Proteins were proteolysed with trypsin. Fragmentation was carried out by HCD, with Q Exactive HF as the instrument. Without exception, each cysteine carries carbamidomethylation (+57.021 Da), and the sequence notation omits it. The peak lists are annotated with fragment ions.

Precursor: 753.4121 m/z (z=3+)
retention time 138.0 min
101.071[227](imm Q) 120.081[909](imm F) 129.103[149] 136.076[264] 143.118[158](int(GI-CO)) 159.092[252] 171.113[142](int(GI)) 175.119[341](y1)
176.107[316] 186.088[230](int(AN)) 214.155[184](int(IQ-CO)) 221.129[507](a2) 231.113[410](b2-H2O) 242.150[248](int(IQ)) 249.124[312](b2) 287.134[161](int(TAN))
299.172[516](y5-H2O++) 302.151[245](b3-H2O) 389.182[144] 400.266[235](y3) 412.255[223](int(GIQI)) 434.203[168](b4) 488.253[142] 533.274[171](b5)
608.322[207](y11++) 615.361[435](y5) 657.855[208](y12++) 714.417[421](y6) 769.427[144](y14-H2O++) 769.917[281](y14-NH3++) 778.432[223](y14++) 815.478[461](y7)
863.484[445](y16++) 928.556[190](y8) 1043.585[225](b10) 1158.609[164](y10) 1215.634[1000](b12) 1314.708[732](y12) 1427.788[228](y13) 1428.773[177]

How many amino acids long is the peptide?
Length: 21 residues.

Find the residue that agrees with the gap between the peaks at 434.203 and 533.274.
Measured gap 99.071 versus residue mass 99.068: a match to valine (V).

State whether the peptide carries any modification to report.
The answer is no.

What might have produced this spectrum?
FTANVGIQIVGDDLTVTNPKR (99%)

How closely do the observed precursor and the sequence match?
Error +3.5 ppm vs. calculated m/z 753.4095.

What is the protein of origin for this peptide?
Gamma-enolase (ENO2, P09104), residues 307 to 327.